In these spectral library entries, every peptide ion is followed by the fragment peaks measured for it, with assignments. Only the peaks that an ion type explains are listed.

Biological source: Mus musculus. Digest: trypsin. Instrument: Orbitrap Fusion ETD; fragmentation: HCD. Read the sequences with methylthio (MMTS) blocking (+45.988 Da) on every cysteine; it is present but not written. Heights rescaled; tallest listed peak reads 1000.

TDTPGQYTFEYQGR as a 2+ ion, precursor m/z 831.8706
```
120.081, 54 (imm(F))
136.076, 97 (imm(Y))
158.092, 70 (y1-NH3)
175.120, 210 (y1)
189.087, 100 (a2)
217.082, 438 (b2)
232.141, 114 (y2)
283.142, 411 (internal PGQ)
360.204, 122 (y3)
446.207, 102 (internal PGQY)
523.265, 375 (y4)
587.268, 98 (y9-H2O++)
652.311, 329 (y5)
664.811, 157 (y11-NH3++)
673.319, 420 (y11++)
714.835, 97 (y12-H2O++)
723.849, 89 (y12++)
799.384, 573 (y6)
900.432, 1000 (y7)
1063.499, 994 (y8)
1191.554, 259 (y9)
1231.569, 114 (y10-NH3)
1248.581, 694 (y10)
1345.636, 701 (y11)
```
P(correct): 99%

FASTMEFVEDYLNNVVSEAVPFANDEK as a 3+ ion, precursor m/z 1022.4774
```
120.080, 119 (imm(F))
129.102, 38 (y1-H2O)
136.075, 93 (imm(Y))
147.112, 37 (y1)
191.117, 51 (a2)
217.081, 47 (internal SE)
217.135, 50 (internal PF-CO)
219.112, 65 (b2)
229.094, 42 (internal NN)
245.128, 42 (internal PF)
288.118, 69 (internal SEA)
316.164, 38 (internal PFA)
387.189, 66 (internal VSEA)
389.181, 35 (b4-H2O)
410.698, 43 (y7++)
505.227, 118 (y4)
545.236, 104 (internal PFAND)
576.263, 116 (y5)
667.279, 50 (b6)
674.280, 50 (internal PFANDE)
723.327, 56 (y6)
796.336, 44 (b7-H2O)
802.379, 67 (y7-H2O)
803.366, 79 (y7-NH3)
814.342, 78 (b7)
820.385, 1000 (y7)
895.405, 47 (b8-H2O)
902.434, 46 (y8-NH3)
913.408, 77 (b8)
919.451, 170 (y8)
990.496, 117 (y9)
1119.547, 48 (y10)
1157.488, 37 (b10)
1206.564, 212 (y11)
1305.629, 158 (y12)
1321.584, 58 (y23-NH3++)
```
P(correct): 99%

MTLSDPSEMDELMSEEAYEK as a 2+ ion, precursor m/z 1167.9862
```
129.102, 89 (y1-H2O)
136.075, 100 (imm(Y))
147.113, 126 (y1)
185.092, 135 (internal PS)
187.144, 100 (internal TL-CO)
201.124, 88 (internal LS)
205.101, 276 (a2)
215.085, 567 (b2-H2O)
215.139, 198 (internal TL)
217.082, 87 (internal SE)
233.096, 513 (b2)
258.144, 105 (y2-H2O)
276.158, 145 (y2)
296.125, 100 (internal PSE-H2O)
298.142, 176 (internal LSD-H2O)
314.136, 180 (internal PSE)
316.151, 207 (internal LSD)
328.170, 664 (b3-H2O)
433.214, 139 (b4)
439.222, 246 (y3)
445.177, 114 (internal PSEM)
510.259, 342 (y4)
530.233, 308 (b5-H2O)
548.240, 308 (b5)
560.205, 296 (internal PSEMD)
639.305, 275 (y5)
689.246, 93 (internal PSEMDE)
768.350, 224 (y6)
802.339, 171 (y13++)
843.365, 91 (b8-H2O)
855.381, 800 (y7)
894.380, 473 (y15++)
986.422, 739 (y8)
1099.506, 430 (y9)
1228.551, 324 (y10)
1343.584, 468 (y11)
1349.554, 167 (b12)
1474.625, 391 (y12)
1603.668, 142 (y13)
1690.681, 210 (y14)
1769.748, 81 (y15-H2O)
1787.754, 1000 (y15)
1902.782, 128 (y16)
1989.810, 126 (y17)
```
P(correct): 99%